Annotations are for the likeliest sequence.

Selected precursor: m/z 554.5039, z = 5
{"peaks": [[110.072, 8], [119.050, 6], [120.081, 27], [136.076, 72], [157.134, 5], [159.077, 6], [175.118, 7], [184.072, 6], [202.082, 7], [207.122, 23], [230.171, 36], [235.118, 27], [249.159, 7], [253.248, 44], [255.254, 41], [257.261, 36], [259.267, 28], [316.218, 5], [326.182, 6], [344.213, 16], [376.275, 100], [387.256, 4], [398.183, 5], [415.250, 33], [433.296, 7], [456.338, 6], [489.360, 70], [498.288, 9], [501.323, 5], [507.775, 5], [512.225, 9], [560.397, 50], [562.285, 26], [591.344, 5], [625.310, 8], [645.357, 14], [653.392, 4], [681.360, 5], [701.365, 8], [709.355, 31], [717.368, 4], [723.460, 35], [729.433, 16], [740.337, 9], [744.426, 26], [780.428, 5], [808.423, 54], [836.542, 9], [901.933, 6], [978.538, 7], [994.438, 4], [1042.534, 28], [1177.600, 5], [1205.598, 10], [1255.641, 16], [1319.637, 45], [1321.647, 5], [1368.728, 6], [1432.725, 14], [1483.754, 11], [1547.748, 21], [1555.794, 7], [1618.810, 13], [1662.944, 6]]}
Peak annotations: 376.275 = y1; 489.360 = y2; 560.397 = y3; 723.460 = y4; 836.542 = y5; 344.213 = b1; 415.250 = b2; 562.285 = b3; 709.355 = b4; 808.423 = b5; 1042.534 = b7; 1205.598 = b8; 1319.637 = b9; 1432.725 = b10; 1547.748 = b11; 498.288 = b3-CH4SO; 645.357 = b4-CH4SO; 744.426 = b5-CH4SO; 978.538 = b7-CH4SO; 1255.641 = b9-CH4SO; 1368.728 = b10-CH4SO; 1483.754 = b11-CH4SO; 316.218 = a1; 387.256 = a2; 681.360 = a4; 780.428 = a5; 1177.600 = a8; 184.072 = internal NS-H2O; 202.082 = internal NS; 235.118 = internal PH; 398.183 = internal PHY; 512.225 = internal PHYN; 625.310 = internal PHYNL; 740.337 = internal PHYNLN(+0.98); 110.072 = imm. H; 120.081 = imm. F; 136.076 = imm. Y; 230.171 = intact tag
Proposed sequence: (+229.16)-NAM(+15.99)FVPHYNLN(+0.98)ANSIIYALK(+229.16) - medium; alternatively (+229.16)-NAM(+15.99)FVPHYNLNAN(+0.98)SIIYALK(+229.16) - very low
The peaks do not settle the modification site.
Measured neutral mass: 2767.483 Da

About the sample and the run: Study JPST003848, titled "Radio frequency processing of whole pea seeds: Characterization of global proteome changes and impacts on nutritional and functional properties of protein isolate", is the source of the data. The analysed material came from Lathyrus oleraceus subsp. oleraceus. Proteins were proteolysed with trypsin. Which instrument? Q Exactive.